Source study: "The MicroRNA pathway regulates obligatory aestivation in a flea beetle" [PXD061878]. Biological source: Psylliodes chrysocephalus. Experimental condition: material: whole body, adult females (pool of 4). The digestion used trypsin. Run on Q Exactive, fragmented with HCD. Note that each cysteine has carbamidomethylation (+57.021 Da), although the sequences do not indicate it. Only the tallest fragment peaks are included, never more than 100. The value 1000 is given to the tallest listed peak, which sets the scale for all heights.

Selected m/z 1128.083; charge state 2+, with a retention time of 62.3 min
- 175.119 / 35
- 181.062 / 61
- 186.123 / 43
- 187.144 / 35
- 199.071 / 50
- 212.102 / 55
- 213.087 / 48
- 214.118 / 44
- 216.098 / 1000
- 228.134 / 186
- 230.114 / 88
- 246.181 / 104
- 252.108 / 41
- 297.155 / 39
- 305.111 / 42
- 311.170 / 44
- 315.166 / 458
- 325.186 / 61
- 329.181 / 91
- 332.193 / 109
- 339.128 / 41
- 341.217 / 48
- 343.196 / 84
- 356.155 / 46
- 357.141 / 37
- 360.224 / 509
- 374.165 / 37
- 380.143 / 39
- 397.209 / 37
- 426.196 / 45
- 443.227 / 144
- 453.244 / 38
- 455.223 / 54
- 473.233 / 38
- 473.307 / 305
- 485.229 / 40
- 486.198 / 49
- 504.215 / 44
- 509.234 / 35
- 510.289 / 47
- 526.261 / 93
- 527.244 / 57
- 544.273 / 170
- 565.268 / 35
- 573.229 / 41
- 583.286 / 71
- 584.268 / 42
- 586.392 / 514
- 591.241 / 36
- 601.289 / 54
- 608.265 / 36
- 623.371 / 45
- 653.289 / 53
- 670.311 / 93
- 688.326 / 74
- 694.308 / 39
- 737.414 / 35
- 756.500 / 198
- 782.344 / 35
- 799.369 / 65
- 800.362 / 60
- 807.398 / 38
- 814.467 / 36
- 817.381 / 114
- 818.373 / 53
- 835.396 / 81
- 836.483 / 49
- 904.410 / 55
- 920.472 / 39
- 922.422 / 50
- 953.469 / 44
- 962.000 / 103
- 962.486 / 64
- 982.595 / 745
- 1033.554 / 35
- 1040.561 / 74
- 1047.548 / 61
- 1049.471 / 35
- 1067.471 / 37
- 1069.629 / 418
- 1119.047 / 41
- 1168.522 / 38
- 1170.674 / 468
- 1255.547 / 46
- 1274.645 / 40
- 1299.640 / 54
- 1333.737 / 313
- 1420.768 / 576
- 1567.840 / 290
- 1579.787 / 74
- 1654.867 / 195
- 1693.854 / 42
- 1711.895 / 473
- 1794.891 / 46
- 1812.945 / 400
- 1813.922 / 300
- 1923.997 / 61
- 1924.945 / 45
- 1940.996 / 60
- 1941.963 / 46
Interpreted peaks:
- 246.18: y2
- 360.22: y3
- 473.31: y4
- 586.39: y5
- 756.50: y7
- 982.60: y9
- 1069.63: y10
- 1170.67: y11
- 1333.74: y12
- 1420.77: y13
- 1567.84: y14
- 1654.87: y15
- 1711.90: y16
- 1812.95: y17
- 1941.00: y18
- 216.10: b2
- 315.17: b3
- 443.23: b4
- 544.27: b5
- 601.29: b6
- 688.33: b7
- 835.40: b8
- 922.42: b9
- 343.20: y3-NH3
- 962.00: y18-H2O²⁺
- 962.49: y18-NH3²⁺
- 199.07: b2-NH3
- 297.16: b3-H2O
- 426.20: b4-NH3
- 526.26: b5-H2O
- 527.24: b5-NH3
- 583.29: b6-H2O
- 584.27: b6-NH3
- 670.31: b7-H2O
- 817.38: b8-H2O
- 818.37: b8-NH3
- 904.41: b9-H2O
- 1067.47: b10-H2O
- 1168.52: b11-H2O
- 807.40: a8
- 186.12: internal NV-CO
- 212.10: internal QT-H2O
- 214.12: internal NV
- 228.13: internal QV
- 230.11: internal QT
- 311.17: internal VQT-H2O
- 329.18: internal VQT
- 341.22: internal LIN
- 374.17: internal QTGS
- 397.21: internal PEGI
- 510.29: internal PEGIL
Best hit: SQVQTGSFSYTSPEGILINVK - 99%
Modifications: none | Calculated monoisotopic mass: 2254.1481 Da | Share of listed intensity explained: 79% | Cleavages seen: 16 of 20 | Protein: Endocuticle structural glycoprotein SgAbd-2 (PSYICH_LOCUS5810, A0A9P0CNA7) | Species: Psylliodes chrysocephalus